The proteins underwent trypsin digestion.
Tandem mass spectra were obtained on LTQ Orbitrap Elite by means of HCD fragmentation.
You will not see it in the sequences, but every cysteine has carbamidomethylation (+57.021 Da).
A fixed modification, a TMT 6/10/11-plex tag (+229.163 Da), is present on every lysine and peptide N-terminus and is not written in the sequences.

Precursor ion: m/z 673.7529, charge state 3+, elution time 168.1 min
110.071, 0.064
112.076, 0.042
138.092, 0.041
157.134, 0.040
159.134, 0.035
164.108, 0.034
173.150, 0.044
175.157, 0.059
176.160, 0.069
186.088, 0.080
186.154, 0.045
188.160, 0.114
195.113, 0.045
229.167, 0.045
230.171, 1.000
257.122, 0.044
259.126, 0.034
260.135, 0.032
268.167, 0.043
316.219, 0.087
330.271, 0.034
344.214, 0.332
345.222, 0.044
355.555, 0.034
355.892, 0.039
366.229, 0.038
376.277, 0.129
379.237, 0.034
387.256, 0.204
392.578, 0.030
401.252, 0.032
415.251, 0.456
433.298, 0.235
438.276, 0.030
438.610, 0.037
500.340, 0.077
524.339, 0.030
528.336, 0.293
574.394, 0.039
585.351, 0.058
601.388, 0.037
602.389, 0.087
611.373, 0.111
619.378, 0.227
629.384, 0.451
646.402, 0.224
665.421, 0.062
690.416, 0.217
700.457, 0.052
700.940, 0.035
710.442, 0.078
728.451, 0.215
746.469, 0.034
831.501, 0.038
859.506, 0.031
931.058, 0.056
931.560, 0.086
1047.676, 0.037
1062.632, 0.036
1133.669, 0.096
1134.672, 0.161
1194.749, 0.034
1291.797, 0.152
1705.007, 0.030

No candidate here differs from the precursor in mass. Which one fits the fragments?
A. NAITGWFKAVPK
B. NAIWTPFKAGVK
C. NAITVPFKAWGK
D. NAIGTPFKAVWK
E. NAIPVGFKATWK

C

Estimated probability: 0.99
Peak annotations:
- 230.171: tag ion
- 316.219: a1
- 344.214: b1
- 376.277: y1
- 387.256: a2
- 415.251: b2
- 433.298: y2
- 500.340: a3
- 524.339: y5(2+)
- 528.336: b3
- 601.388: a4
- 602.389: int(PFK)
- 611.373: b4-H2O
- 619.378: y3
- 629.384: b4
- 646.402: y7(2+)
- 665.421: b8(2+)
- 690.416: y4
- 700.457: a5
- 700.940: b9(2+)
- 710.442: b5-H2O
- 728.451: b5
- 859.506: int(PFKAW)
- 1047.676: y5
- 1194.749: y6
- 1291.797: y7